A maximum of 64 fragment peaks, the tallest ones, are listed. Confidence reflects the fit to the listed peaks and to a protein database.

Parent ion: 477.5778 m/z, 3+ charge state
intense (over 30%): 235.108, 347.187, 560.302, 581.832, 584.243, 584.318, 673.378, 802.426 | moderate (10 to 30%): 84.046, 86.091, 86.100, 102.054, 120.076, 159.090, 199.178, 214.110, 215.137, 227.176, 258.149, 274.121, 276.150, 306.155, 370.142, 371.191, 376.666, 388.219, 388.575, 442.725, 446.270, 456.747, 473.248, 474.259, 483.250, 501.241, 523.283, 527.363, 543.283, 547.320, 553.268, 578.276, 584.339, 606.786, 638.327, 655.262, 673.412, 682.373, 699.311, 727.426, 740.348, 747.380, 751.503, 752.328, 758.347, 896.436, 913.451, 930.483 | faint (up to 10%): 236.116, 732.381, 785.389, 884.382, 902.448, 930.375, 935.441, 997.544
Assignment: GGSWIQEINVAEK [0.90]
Modified residues: none
Molecular formula: C63H99N17O21
Theoretical neutral mass: 1429.7201 Da
Source protein: DNA-dependent protein kinase catalytic subunit (PRKDC, P78527)
Position in protein: 4024-4036
Species: Homo sapiens
Residues the ladder does not order: G1-I5, N9-V10, E12-K13
Interpreted peaks:
276.150: y2
347.187: y3
560.302: y5
673.378: y6
802.426: y7
930.483: y8
501.241: b5
758.347: b7
258.149: y2-H2O
543.283: y5-NH3
785.389: y7-NH3
913.451: y8-NH3
456.747: y8-H2O++
370.142: b4-H2O
740.348: b7-H2O
473.248: a5
371.191: internal IQE
102.054: immonium E
159.090: immonium W

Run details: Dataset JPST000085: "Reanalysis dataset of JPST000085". Sample origin: Homo sapiens. Protein cleavage by trypsin. Acquired on TripleTOF 5600.